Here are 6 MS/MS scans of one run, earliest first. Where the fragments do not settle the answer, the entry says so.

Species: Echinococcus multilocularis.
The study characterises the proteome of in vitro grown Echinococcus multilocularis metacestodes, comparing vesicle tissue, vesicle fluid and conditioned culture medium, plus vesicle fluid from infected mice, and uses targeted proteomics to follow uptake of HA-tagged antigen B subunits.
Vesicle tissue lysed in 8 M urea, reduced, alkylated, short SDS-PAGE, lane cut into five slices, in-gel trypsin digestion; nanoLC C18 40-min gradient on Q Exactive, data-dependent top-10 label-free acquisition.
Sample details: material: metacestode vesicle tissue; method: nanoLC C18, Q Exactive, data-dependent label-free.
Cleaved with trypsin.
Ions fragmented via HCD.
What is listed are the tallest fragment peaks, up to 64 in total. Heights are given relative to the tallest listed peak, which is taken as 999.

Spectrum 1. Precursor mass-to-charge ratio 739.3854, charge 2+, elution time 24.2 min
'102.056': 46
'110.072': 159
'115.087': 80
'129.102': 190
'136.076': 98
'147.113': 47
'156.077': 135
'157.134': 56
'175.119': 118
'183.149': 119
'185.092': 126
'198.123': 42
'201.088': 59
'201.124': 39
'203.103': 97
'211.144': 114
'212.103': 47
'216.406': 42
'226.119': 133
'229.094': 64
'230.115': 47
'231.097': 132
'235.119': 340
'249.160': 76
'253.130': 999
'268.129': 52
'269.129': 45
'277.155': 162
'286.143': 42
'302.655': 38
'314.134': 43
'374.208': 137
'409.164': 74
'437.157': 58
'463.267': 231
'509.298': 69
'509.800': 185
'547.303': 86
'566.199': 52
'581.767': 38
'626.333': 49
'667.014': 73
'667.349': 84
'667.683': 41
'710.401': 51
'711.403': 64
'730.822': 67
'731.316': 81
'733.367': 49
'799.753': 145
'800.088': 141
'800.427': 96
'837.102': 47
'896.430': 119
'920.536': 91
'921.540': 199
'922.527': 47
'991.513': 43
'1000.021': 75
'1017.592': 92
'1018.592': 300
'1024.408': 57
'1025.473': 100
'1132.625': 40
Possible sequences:
1) TENNPPIFYRPK via the M+2 peak 50%
2) TENN[Deamidated]PPIFYRPK via the M+1 peak 15%
3) TEN[Deamidated]NPPIFYRPK via the M+1 peak 5%
Either deamidation, or the instrument picked a heavier isotope.
Peak assignments under the best match: 102.056 = immonium E; 129.102 = y1-H2O; 136.076 = immonium Y; 147.113 = y1; 203.103 = a2; 231.097 = b2; 509.298 = y8²⁺; 509.800 = y8²⁺ isotope; 710.401 = y5; 711.403 = y5 isotope; 920.536 = y7; 921.540 = y7 isotope; 1017.592 = y8; 1018.592 = y8 isotope

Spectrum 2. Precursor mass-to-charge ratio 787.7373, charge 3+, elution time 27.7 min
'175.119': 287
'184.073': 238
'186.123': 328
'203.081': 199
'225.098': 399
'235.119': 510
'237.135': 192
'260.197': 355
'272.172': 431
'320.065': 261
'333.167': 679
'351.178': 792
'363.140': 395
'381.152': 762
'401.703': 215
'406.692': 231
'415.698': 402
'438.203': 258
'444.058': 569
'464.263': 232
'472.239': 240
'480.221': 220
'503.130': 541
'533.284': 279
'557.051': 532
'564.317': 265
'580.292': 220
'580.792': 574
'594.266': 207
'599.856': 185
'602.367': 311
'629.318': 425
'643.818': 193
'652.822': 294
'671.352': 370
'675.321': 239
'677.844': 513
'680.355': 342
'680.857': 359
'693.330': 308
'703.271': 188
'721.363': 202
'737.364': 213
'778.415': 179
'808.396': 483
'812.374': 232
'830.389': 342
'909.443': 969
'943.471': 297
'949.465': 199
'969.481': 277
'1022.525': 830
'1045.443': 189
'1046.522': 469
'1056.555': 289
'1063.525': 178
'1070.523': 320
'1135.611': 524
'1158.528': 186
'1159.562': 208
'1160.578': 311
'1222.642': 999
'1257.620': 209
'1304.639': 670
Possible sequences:
1) ENHVNVHIIPHTHDDVGWLK via the M+1 peak 99%
Matched intensity: 35% | Residues the ladder does not order: E1-H3, P10-H11, H13-D15, V16-W18, L19-K20
Peak assignments: 260.197 = y2; 351.178 = int NHV; 363.140 = b3-H2O; 381.152 = b3; 406.692 = b7-H2O²⁺; 415.698 = b7²⁺; 464.263 = int NVHI; 472.239 = b8²⁺; 480.221 = b4; 594.266 = b5; 602.367 = y5; 643.818 = y11-H2O²⁺; 652.822 = y11²⁺; 675.321 = b6-H2O; 693.330 = b6; 812.374 = b7-H2O; 830.389 = b7; 943.471 = b8; 969.481 = y8; 1056.555 = b9; 1070.523 = y9; 1135.611 = b10-H2O; 1304.639 = y11

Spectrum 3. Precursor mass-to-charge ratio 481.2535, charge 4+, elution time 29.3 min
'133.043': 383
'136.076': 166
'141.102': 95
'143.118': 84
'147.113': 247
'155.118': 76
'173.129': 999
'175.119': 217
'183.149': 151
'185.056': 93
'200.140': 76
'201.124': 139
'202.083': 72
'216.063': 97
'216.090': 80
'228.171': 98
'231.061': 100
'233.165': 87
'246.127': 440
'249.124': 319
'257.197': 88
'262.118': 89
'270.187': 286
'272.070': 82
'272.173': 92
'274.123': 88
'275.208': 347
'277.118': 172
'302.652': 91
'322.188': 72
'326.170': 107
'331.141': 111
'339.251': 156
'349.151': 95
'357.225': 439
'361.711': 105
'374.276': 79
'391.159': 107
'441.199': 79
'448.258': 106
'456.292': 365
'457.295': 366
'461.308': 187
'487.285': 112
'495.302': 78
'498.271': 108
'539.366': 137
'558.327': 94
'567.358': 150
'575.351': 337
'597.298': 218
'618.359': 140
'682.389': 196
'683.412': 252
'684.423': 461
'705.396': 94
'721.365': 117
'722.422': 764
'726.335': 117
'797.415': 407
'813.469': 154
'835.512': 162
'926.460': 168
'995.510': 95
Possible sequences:
1) SLRPIDDEC[Carbamidomethyl]IFNSVKK via the M+1 peak 99%
Matched intensity: 57% | Residues the ladder does not order: S1-L2, P4-I5
Peak assignments: 133.043 = immonium C(cam); 147.113 = y1; 173.129 = a2; 201.124 = b2; 202.083 = int NS; 228.171 = int VK; 231.061 = int DD; 246.127 = int C[Carbamidomethyl]I-CO; 257.197 = y2-H2O; 262.118 = int FN; 274.123 = int C[Carbamidomethyl]I; 275.208 = y2; 326.170 = int PID; 331.141 = int FNS-H2O; 349.151 = int FNS; 357.225 = b3; 361.711 = y6²⁺; 374.276 = y3; 441.199 = int PIDD; 461.308 = y4; 498.271 = y8²⁺; 539.366 = a5; 558.327 = y5-NH3; 567.358 = b5; 575.351 = y5; 682.389 = b6; 705.396 = y6-NH3; 722.422 = y6; 797.415 = b7; 835.512 = y7; 926.460 = b8

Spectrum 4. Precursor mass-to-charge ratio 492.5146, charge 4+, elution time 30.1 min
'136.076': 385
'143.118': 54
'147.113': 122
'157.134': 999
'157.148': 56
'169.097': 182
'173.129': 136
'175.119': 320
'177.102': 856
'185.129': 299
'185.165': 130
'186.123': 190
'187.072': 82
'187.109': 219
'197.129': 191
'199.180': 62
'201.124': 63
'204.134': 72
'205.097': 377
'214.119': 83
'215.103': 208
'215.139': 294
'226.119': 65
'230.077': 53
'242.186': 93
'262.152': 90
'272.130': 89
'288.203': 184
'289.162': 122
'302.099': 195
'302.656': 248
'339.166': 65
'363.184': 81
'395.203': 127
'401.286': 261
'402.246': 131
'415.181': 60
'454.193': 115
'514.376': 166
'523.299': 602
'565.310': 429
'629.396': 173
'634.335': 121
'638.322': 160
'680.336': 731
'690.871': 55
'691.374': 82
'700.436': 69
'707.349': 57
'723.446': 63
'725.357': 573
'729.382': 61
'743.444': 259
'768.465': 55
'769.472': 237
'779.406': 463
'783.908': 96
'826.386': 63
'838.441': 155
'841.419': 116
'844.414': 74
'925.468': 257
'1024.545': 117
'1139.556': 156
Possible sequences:
1) ALVDGELKDVSLSDYRGK via the M+2 peak 99%
Matched intensity: 41% | Residues the ladder does not order: A1-L2, G5-E6, Y15-R16
Peak assignments: 136.076 = immonium Y; 147.113 = y1; 157.134 = a2; 185.129 = b2; 186.123 = y2-H2O; 187.109 = y2-NH3; 204.134 = y2; 262.152 = y4²⁺; 302.099 = int DGE; 363.184 = y6²⁺; 415.181 = int DGEL; 523.299 = y4; 634.335 = y11²⁺; 638.322 = y5; 690.871 = y12²⁺; 691.374 = y12²⁺ isotope; 707.349 = y6-H2O; 725.357 = y6; 783.908 = y14²⁺; 838.441 = y7; 841.419 = y15²⁺; 925.468 = y8; 1024.545 = y9; 1139.556 = y10

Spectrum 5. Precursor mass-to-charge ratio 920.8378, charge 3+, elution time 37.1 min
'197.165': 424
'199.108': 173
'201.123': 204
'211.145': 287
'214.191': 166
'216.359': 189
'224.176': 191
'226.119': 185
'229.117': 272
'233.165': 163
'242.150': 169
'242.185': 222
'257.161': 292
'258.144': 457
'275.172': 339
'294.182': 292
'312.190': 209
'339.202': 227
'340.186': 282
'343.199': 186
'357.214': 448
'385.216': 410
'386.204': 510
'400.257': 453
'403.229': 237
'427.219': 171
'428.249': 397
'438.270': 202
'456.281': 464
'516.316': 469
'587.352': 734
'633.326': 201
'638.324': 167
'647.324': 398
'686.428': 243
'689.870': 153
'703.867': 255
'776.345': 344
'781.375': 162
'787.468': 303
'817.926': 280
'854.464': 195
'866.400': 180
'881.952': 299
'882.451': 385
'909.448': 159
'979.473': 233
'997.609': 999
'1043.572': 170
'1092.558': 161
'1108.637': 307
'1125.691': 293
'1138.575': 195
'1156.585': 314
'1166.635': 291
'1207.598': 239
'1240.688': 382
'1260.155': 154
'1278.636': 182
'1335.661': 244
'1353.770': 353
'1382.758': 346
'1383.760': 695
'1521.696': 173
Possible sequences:
1) KIDAPLTDSQSHLLDQPLTVALQQK via the M+1 peak 99%
Matched intensity: 67% | Residues the ladder does not order: K1-I2, P5-D8, S9-S11, P17-L18, Q24-K25
Peak assignments: 201.123 = int TV; 211.145 = int PL; 214.191 = a2; 224.176 = b2-H2O; 226.119 = int QP; 229.117 = int ID; 242.150 = int LQ; 242.185 = b2; 257.161 = y2-H2O; 258.144 = y2-NH3; 275.172 = y2; 294.182 = y5²⁺; 312.190 = int PLT; 339.202 = b3-H2O; 340.186 = b3-NH3; 357.214 = b3; 386.204 = y3-NH3; 400.257 = a4; 403.229 = y3; 427.219 = int PLTD; 428.249 = b4; 516.316 = y4; 587.352 = y5; 638.324 = b12-H2O²⁺; 647.324 = b12²⁺; 686.428 = y6; 703.867 = b13²⁺; 787.468 = y7; 817.926 = b15²⁺; 854.464 = b8; 881.952 = b16²⁺; 882.451 = b16²⁺ isotope; 997.609 = y9; 1108.637 = y10-NH3; 1138.575 = b11-H2O; 1156.585 = b11; 1166.635 = y21²⁺; 1240.688 = y11; 1353.770 = y12

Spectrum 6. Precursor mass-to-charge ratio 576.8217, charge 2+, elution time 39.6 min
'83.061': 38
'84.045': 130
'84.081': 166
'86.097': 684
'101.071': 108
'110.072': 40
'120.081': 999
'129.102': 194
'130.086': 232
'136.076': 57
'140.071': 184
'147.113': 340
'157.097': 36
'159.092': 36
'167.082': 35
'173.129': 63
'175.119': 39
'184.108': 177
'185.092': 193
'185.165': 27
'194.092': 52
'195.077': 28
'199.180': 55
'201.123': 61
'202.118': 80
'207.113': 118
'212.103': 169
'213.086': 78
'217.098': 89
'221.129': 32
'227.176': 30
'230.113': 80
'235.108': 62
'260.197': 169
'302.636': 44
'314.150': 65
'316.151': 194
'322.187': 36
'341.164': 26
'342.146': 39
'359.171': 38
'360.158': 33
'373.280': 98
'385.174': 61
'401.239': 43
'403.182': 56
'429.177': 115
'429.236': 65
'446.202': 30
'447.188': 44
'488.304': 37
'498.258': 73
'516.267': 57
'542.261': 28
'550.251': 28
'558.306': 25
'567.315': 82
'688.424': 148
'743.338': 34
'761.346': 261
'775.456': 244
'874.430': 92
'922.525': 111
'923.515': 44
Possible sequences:
1) QTFSLSDLIK via the M+1 peak 99%
Matched intensity: 76% | Residues the ladder does not order: Q1-T2, L5-S6
Peak assignments: 84.045 = immonium Q-NH3; 84.081 = immonium K-NH3; 86.097 = immonium L/I; 101.071 = a1; 120.081 = immonium F; 129.102 = y1-H2O; 130.086 = y1-NH3; 147.113 = y1; 173.129 = int SL-CO; 199.180 = int LI-CO; 201.123 = int SL; 202.118 = a2; 207.113 = int FS-CO; 212.103 = b2-H2O; 213.086 = b2-NH3; 217.098 = int FS-H2O; 227.176 = int LI; 230.113 = b2; 235.108 = int FS; 260.197 = y2; 316.151 = int LSD; 359.171 = b3-H2O; 360.158 = b3-NH3; 373.280 = y3; 403.182 = int SLSD; 429.236 = int LSDL; 446.202 = b4-H2O; 447.188 = b4-NH3; 488.304 = y4; 567.315 = precursor-H2O²⁺; 688.424 = y6; 761.346 = b7-H2O; 775.456 = y7; 874.430 = b8-H2O; 922.525 = y8